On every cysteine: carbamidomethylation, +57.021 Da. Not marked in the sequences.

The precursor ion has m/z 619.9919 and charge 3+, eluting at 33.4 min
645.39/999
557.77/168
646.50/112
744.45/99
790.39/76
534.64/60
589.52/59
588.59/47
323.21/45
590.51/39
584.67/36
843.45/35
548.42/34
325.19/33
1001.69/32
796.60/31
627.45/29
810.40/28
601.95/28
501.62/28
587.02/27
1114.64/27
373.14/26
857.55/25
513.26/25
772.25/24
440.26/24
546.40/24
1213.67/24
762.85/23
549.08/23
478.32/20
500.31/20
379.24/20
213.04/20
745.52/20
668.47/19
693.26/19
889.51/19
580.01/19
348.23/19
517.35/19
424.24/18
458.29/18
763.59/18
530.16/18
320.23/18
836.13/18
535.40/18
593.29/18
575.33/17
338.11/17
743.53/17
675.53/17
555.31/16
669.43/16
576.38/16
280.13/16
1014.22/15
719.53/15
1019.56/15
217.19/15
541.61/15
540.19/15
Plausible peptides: {"ATSGTKEDPNLVPSISNK": "99%"}
Formula: C78H132N22O30 | Calculated monoisotopic mass: 1856.9480 Da | Mass error: +3.2 ppm | Share of listed intensity explained: 60% | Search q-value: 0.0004 | Measured neutral mass: 1856.954 Da | Order not fixed by the main ion series: A1-T2, S3-K6, E7-D8, P9-N10, S14-K18
Annotation:
y6	645.39
b11++	557.77
y6 iso1	646.50
y7	744.45
b8	790.39
y6++	323.21
y16++	843.45
y5	548.42
y6-H2O	627.45
b11	1114.64
y8	857.55
b6	546.40
b12	1213.67
y7 iso1	745.52

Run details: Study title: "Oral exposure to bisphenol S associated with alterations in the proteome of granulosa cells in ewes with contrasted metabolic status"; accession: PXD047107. Species of origin: Ovis aries. The study examines how chronic oral bisphenol S exposure (0 or 50 µg/kg/day) affects the granulosa cell proteome of ewes on restricted or well-fed diets, in a 2x2 design with 4 pooled biological replicates per group. Sample conditions: strain: Ile-de-France; material: granulosa cells from preovulatory follicles; fraction: gel band 4. Protein digestion was performed with trypsin. The spectra were recorded on LTQ Orbitrap Velos. Fragment m/z values are accurate only to about 0.5.